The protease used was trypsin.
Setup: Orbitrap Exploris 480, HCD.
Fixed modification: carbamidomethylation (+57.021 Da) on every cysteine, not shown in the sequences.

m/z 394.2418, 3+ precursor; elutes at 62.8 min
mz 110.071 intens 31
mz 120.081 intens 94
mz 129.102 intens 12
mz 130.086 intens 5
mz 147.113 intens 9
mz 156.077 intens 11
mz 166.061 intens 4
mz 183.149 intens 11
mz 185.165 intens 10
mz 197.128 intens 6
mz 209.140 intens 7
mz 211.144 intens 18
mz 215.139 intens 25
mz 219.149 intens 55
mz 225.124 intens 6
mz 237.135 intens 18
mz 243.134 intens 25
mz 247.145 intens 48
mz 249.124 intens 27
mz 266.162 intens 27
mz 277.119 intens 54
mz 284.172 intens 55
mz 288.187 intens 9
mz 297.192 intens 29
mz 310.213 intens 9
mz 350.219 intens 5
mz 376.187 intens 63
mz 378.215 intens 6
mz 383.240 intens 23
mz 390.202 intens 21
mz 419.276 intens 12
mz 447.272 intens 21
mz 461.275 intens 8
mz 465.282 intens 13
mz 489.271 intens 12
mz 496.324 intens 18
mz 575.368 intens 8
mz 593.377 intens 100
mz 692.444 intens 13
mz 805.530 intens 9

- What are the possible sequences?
  * VFELVPLVHK, confident, 99%

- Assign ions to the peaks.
  110.071 (H immonium); 120.081 (F immonium); 129.102 (y(1)-H2O); 130.086 (y(1)-NH3); 147.113 (y(1)); 183.149 (int. PL-CO); 197.128 (int. VP); 209.140 (int. VH-CO); 211.144 (int. PL); 215.139 (int. EL-CO); 219.149 (a(2)); 225.124 (int. EL-H2O); 237.135 (int. VH); 243.134 (int. EL); 247.145 (b(2)); 249.124 (int. FE-CO); 266.162 (y(2)-H2O); 277.119 (int. FE); 284.172 (y(2)); 297.192 (y(5)²⁺); 310.213 (int. LVP); 350.219 (int. LVH); 376.187 (b(3)); 383.240 (y(3)); 390.202 (int. FEL); 447.272 (int. PLVH); 461.275 (a(4)); 489.271 (b(4)); 496.324 (y(4)); 593.377 (y(5)); 692.444 (y(6)); 805.530 (y(7))

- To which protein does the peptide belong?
  DUF4445 domain-containing protein (GQ588_13850, A0A857DNQ8), residues 126 to 135.

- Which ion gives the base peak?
  m/z 593.377: y(5), the last 5 residues (PLVHK), charge 1+.